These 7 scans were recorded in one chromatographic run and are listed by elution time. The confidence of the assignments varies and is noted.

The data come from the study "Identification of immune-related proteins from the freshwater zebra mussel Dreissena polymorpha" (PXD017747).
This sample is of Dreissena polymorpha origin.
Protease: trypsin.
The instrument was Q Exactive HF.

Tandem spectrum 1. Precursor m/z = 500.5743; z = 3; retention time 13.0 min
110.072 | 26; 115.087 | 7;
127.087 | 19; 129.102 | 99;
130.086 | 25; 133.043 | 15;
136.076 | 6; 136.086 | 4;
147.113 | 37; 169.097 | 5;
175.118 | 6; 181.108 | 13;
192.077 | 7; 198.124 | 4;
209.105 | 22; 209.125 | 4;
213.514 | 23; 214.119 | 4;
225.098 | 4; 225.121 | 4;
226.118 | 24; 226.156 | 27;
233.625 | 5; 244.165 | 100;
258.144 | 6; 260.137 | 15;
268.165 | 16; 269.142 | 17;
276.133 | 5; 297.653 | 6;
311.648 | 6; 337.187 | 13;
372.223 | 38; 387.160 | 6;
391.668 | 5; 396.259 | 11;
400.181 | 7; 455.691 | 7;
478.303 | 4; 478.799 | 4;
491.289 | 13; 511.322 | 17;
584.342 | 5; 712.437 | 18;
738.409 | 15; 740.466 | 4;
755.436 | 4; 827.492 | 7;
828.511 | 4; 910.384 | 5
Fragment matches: no ion series assigned
Assignment: none found
Observed mass: 1498.701 Da

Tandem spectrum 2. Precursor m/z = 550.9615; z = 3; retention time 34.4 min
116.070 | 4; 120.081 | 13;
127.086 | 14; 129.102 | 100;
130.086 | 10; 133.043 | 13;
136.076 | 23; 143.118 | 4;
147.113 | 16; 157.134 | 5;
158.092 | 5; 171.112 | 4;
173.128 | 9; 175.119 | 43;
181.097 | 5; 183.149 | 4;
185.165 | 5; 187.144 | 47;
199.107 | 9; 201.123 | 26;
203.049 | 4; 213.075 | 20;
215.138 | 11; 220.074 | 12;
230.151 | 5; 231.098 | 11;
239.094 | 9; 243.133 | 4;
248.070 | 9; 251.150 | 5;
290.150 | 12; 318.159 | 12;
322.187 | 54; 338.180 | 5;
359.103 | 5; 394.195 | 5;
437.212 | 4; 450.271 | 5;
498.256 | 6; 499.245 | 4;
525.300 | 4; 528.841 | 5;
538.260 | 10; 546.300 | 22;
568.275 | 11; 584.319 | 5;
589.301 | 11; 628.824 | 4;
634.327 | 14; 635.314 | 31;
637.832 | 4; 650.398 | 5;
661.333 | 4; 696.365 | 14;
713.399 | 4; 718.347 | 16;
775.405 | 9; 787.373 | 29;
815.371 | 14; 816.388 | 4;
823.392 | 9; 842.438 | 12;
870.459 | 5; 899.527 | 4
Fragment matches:
imm(F) 120.081
y1-NH3 158.092
y1 175.119
y5++ 318.159
y2 322.187
y3 437.212
y4 538.260
y5 635.314
y6-H2O 718.347
y7 823.392
Assignment: KITKEDISTPTDFR
Chance of being right: 90%
Other candidates: n/a
Formula: C72H119N19O25 | Calculated monoisotopic mass: 1649.8625 Da | Explained intensity: 24% | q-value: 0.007 | Observed mass: 1649.863 Da

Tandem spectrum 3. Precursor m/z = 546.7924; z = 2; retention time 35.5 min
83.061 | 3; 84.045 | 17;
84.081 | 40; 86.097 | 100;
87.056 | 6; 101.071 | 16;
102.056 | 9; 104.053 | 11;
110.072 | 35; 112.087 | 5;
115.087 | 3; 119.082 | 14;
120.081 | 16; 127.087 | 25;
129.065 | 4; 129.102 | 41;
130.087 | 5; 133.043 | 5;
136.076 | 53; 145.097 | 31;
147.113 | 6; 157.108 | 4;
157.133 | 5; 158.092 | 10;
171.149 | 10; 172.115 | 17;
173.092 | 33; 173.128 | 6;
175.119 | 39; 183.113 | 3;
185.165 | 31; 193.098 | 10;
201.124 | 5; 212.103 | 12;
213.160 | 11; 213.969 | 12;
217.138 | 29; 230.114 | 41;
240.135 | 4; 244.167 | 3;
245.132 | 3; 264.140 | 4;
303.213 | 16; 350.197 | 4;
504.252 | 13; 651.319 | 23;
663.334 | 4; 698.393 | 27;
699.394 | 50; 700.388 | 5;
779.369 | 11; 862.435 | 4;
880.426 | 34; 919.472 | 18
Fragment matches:
imm(Q-NH3) 84.045
imm(L/I) 86.097
imm(N) 87.056
imm(Q) 101.071
imm(R-NH3) 112.087
imm(F) 120.081
y1-H2O 157.108
y1-NH3 158.092
y1 175.119
a2 185.165
b2 213.160
y5 504.252
y6 651.319
y7 779.369
y8 880.426
Assignment: LVTQFSNAGR
Chance of being right: 60%
Other candidates: anything else - 40%
Observed mass: 1091.570 Da

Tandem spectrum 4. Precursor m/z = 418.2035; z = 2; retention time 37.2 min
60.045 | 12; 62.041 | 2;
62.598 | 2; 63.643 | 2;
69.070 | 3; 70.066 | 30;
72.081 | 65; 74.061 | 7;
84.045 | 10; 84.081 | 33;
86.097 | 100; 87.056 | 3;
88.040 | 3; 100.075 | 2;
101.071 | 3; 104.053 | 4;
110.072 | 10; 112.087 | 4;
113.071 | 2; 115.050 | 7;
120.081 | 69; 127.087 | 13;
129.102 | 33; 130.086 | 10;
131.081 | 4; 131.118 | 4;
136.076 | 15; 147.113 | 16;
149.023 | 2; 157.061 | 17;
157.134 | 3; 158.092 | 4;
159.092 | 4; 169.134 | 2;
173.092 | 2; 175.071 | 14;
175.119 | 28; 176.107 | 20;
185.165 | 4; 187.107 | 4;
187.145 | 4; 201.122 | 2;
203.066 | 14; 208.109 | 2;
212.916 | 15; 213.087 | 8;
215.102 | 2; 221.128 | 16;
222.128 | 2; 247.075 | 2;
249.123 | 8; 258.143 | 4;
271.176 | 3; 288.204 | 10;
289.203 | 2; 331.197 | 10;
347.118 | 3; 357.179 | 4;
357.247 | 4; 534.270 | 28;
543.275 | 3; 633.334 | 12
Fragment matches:
a1 60.045
imm(V) 72.081
imm(L/I) 86.097
imm(D) 88.040
imm(M) 104.053
imm(R-NH3) 112.087
y1-NH3 158.092
a2 175.071
y1 175.119
internal DV-CO 187.107
b2 203.066
internal DV 215.102
internal DM 247.075
y2-NH3 271.176
y2 288.204
y4 534.270
y5 633.334
Assignment: SDVDMLR
Chance of being right: 50%
Other candidates: anything else - 50%
Observed mass: 834.392 Da

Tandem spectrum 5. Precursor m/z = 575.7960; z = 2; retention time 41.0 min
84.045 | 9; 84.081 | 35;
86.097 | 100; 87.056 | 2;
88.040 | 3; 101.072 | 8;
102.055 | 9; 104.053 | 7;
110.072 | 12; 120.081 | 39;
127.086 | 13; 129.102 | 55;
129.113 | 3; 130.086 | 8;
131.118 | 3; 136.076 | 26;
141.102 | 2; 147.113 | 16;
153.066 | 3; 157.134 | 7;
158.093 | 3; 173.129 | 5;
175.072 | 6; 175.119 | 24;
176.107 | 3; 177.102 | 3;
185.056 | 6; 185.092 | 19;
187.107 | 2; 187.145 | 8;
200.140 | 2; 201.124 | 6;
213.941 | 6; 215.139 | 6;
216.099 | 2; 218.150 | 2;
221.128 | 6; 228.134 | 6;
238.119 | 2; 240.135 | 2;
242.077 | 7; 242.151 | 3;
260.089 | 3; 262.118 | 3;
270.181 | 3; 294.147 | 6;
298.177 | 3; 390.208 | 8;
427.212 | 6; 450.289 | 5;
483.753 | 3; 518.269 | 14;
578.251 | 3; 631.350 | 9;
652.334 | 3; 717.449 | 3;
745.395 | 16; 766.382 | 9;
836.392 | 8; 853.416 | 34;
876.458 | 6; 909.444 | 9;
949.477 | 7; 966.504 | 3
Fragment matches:
imm(K-NH3) 84.081
imm(L/I) 86.097
imm(N) 87.056
imm(D) 88.040
imm(F) 120.081
imm(R) 129.113
y1-NH3 158.093
internal LS-CO 173.129
y1 175.119
b2 185.092
internal LS 201.124
a3 270.181
b3 298.177
y7++ 427.212
y8++ 483.753
y5 652.334
y6 766.382
y7-NH3 836.392
y7 853.416
y8-NH3 949.477
y8 966.504
Assignment: (+42.01)-AALSNSDKFR
Chance of being right: 80%
Other candidates: anything else - 20%
Observed mass: 1149.577 Da

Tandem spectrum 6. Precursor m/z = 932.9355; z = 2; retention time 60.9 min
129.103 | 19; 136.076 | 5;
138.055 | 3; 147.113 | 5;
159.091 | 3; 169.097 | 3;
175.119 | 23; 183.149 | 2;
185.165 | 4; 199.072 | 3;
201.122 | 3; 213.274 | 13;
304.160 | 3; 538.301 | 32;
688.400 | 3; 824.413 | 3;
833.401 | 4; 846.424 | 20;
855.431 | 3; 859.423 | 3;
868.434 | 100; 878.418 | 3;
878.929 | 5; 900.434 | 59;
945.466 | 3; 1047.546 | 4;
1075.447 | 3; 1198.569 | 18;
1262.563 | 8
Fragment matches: no ion series assigned
Assignment: not identified
Observed mass: 1863.856 Da

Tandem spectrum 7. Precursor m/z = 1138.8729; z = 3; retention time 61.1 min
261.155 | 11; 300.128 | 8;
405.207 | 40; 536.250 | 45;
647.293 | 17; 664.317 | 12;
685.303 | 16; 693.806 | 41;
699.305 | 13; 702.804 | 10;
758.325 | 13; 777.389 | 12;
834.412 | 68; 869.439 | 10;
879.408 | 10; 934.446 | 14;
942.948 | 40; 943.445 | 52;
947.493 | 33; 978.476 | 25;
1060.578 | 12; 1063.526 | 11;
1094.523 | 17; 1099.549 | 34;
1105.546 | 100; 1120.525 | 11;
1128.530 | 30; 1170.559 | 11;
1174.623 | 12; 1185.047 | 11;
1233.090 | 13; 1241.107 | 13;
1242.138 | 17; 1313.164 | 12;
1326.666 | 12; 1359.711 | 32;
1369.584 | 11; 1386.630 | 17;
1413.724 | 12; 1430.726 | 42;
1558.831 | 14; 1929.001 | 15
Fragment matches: no ion series assigned
Assignment: no reliable match
Observed mass: 3413.597 Da